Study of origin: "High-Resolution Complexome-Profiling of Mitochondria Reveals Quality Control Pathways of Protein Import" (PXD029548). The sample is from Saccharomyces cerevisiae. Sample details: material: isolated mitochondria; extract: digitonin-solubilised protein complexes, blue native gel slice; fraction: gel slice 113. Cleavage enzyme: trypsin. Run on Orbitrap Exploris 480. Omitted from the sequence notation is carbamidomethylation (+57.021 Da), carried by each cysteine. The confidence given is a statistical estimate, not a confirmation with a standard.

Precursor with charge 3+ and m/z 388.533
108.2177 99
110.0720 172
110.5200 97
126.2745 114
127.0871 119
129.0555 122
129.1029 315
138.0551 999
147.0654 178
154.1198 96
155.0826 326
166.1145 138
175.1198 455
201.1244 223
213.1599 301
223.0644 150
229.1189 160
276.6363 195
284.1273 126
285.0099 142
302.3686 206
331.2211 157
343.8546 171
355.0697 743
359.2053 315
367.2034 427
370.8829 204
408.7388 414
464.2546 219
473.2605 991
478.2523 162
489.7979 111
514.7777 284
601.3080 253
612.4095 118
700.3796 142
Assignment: AM[Oxidation]EVVASERR, 0.99
Modifications: oxidation on M2
Molecular formula: C46H82N16O17S
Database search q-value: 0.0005
Source protein: Sphingolipid long chain base-responsive protein LSP1 (LSP1, Q12230)
Taxon: Saccharomyces cerevisiae
Ion assignments:
175.1198	y1
331.2211	y2
166.1145	y2^2
359.2053	y6^2
408.7388	y7^2
473.2605	y8^2
601.3080	y5-NH3
700.3796	y6-NH3
464.2546	y8-H2O^2
155.0826	b2-CH4SO
284.1273	b3-CH4SO
367.2034	p-CH4SO^3